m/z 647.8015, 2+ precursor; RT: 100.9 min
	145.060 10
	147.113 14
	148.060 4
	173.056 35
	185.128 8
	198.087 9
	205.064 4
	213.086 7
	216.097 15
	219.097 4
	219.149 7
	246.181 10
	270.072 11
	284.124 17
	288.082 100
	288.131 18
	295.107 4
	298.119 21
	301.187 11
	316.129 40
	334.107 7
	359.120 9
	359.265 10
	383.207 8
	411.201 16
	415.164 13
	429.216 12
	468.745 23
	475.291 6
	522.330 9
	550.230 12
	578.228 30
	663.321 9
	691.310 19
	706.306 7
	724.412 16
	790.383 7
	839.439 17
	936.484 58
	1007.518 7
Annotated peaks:
- y1, 147.113
- y2, 246.181
- y3, 359.265
- y4, 522.330
- y6, 724.412
- y7, 839.439
- y8, 936.484
- y8++, 468.745
- y9, 1007.518
- b2, 173.056
- b3, 288.082
- b4, 359.120
- b3-H2O, 270.072
- a2, 145.060
- internal-PD, 213.086
- internal-DAP, 284.124
- internal-PDAM, 415.164
- internal-PDAMY, 578.228
- internal-PDAMYI, 691.310
Best candidate: DGDAPDAMYIVK (prob. 99%)
Monoisotopic mass: 1293.5911 Da
Matched intensity: 65%
Bonds covered: 9 of 11
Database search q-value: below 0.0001
From protein: Porin (B9G79_08655, A0A1Z3N835)
Species: Bdellovibrio bacteriovorus
Stretches of unproven order: D1-G2, A7-M8

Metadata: The sample: organism: Bdellovibrio bacteriovorus; material: cells; extract: whole cell extract; method: Q Exactive, HCD, 120 min gradient. The digest was prepared with trypsin. The fragmentation method was HCD.